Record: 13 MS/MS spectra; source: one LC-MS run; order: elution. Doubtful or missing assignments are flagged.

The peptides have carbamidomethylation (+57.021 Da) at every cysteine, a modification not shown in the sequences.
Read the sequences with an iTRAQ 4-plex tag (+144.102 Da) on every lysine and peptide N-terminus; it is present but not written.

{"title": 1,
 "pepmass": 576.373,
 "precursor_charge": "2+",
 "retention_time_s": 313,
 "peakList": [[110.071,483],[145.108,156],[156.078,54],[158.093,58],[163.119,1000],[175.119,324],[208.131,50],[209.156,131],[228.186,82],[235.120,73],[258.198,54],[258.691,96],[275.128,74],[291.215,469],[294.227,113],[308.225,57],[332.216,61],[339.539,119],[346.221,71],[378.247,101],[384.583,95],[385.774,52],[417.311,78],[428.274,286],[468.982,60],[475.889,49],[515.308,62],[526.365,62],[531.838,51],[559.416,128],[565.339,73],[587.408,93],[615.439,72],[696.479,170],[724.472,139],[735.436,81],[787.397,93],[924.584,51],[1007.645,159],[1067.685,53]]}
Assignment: unidentified

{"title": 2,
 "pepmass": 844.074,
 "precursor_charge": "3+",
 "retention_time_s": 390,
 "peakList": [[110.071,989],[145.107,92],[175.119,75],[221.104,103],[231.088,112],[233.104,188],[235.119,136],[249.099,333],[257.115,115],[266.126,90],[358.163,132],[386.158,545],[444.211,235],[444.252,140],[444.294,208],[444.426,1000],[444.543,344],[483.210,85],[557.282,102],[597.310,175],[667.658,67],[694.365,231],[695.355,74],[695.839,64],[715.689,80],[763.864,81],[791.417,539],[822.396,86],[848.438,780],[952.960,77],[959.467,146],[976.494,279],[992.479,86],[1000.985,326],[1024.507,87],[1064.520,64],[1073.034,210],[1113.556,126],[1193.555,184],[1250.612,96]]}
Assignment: CQPIEIPMCKDIGYNM(+15.99)TR, probability 0.30
What each peak is: 175.119 y_1+; 667.658 y_15+++; 822.396 b_11-NH3++; 992.479 y_15-NH3++; 1000.985 y_15++; 1113.556 b_8+

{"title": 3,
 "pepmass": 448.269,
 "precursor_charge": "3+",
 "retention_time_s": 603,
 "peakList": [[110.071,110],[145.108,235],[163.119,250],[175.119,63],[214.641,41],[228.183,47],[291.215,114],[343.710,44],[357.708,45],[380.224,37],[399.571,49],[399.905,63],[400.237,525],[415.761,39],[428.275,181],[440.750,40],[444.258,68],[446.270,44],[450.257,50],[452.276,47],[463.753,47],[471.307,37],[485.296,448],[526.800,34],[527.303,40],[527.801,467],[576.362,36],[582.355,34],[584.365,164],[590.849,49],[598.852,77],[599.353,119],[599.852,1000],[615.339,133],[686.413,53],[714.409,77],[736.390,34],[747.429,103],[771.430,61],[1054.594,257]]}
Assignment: KACLPGHK, probability 0.60
What each peak is: 110.071 H immonium; 214.641 y_2++; 291.215 y_1+; 428.275 y_2+; 463.753 y_7++; 485.296 y_3+; 526.800 b_7++; 527.303 b_7++ isotope

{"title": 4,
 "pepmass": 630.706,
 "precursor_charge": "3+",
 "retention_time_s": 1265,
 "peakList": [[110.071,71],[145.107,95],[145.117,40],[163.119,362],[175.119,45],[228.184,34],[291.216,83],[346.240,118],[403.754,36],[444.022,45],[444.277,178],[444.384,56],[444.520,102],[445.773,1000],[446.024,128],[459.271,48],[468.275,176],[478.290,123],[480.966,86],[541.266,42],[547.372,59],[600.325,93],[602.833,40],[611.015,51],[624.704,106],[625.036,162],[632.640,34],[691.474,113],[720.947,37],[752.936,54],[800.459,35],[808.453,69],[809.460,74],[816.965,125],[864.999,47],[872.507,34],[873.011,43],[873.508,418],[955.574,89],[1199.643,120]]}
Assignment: unassigned

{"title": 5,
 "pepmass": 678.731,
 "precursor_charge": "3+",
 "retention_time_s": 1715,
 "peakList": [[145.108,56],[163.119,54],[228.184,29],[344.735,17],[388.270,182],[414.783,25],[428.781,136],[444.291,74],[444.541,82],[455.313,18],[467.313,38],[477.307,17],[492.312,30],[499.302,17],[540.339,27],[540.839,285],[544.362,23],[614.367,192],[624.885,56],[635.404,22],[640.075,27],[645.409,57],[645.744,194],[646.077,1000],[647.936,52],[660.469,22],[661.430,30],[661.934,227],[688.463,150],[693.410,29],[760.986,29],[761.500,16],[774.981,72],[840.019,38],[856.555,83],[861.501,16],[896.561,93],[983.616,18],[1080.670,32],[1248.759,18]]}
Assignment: no reliable match

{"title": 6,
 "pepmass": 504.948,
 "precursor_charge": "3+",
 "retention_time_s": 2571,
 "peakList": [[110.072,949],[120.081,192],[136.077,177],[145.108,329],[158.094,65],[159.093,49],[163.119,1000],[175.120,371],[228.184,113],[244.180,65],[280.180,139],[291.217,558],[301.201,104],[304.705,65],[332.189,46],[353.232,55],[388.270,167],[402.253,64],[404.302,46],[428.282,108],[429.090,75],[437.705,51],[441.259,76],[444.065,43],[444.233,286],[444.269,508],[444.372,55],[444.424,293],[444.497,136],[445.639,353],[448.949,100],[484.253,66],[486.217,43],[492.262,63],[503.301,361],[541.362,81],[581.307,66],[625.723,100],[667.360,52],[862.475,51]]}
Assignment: not identified

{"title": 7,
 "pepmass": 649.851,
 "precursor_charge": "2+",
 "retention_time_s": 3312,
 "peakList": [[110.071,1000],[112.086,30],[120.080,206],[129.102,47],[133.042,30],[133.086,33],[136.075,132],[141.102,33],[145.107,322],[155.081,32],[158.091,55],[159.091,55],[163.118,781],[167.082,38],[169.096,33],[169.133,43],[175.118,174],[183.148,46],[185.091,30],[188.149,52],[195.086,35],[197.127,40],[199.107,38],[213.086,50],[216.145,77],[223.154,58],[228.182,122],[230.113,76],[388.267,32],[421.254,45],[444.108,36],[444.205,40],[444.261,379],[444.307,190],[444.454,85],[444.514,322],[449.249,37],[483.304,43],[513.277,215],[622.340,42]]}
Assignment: not identified

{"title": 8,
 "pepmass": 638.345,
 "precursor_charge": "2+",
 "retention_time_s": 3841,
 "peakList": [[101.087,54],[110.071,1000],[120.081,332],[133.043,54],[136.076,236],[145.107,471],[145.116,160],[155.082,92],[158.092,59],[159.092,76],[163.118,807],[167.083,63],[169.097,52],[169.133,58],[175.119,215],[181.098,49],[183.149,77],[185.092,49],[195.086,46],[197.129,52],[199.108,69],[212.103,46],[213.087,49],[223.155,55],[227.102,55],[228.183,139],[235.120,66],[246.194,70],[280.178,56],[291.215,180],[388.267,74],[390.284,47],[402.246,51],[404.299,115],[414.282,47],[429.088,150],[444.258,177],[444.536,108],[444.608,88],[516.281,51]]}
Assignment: LEEMNINIR, probability 0.35
What each peak is: 158.092 y_1-NH3+; 175.119 y_1+; 402.246 y_3+; 516.281 b_3+

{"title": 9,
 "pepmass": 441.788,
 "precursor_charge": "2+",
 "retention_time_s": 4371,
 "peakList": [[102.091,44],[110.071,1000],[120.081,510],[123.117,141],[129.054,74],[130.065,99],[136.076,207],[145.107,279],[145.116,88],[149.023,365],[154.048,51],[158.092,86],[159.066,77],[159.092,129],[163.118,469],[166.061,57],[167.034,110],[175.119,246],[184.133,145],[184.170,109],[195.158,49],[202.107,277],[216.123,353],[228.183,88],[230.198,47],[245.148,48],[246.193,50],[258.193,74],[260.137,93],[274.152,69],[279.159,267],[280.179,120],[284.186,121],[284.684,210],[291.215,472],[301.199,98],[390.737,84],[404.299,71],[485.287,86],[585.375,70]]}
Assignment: no confident match

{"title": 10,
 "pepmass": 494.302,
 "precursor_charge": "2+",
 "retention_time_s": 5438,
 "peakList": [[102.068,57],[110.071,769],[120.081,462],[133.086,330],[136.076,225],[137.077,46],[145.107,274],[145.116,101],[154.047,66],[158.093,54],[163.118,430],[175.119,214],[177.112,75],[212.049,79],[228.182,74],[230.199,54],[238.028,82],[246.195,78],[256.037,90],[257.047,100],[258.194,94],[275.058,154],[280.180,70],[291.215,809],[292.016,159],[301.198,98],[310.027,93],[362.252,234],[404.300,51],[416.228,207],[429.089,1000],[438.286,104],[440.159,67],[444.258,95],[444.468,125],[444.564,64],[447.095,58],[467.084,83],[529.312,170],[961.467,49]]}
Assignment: unidentified

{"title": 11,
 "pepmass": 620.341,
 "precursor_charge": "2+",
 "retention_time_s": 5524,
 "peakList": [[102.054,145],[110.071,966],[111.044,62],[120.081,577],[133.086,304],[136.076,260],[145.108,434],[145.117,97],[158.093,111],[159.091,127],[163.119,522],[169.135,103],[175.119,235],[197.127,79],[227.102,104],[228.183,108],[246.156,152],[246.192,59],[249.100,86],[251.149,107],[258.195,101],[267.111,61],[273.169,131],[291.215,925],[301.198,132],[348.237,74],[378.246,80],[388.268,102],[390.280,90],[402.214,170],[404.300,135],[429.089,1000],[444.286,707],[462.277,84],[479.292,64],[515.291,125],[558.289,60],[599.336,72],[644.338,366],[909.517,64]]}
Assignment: none found

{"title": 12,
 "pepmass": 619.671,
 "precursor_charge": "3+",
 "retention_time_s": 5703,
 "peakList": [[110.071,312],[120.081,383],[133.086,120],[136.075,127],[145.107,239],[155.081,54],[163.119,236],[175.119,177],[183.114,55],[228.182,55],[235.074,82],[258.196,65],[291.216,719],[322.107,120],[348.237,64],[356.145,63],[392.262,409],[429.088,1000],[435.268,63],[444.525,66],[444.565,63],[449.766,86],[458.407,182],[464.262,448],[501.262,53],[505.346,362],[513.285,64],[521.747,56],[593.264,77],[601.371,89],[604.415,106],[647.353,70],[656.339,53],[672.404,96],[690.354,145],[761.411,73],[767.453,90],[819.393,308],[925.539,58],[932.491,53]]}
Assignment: unknown

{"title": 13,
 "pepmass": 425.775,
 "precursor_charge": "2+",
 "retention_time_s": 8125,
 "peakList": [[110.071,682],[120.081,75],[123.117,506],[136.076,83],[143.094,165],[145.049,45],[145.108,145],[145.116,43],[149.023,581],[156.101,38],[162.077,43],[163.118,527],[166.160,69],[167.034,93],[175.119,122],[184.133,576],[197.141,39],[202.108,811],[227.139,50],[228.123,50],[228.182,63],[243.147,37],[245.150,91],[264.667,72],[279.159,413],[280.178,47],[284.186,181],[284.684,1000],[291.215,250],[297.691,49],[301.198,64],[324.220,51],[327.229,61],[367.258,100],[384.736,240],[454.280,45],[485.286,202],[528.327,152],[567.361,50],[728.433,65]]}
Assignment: unidentified

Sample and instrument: The specimen is from Homo sapiens. iTRAQ 4-plex labelled peptides from HCT116 clones, SCX fractionation, reversed-phase LC-MS/MS on LTQ Orbitrap Velos with HCD (and CID) fragmentation. Sample details: strain: HCT116; material: cells; health: colorectal cancer; itraq mix: metastatic clone (116, 117) vs non-metastatic parent clone (114, 115). Protein cleavage by trypsin. MS/MS acquired on LTQ Orbitrap Velos.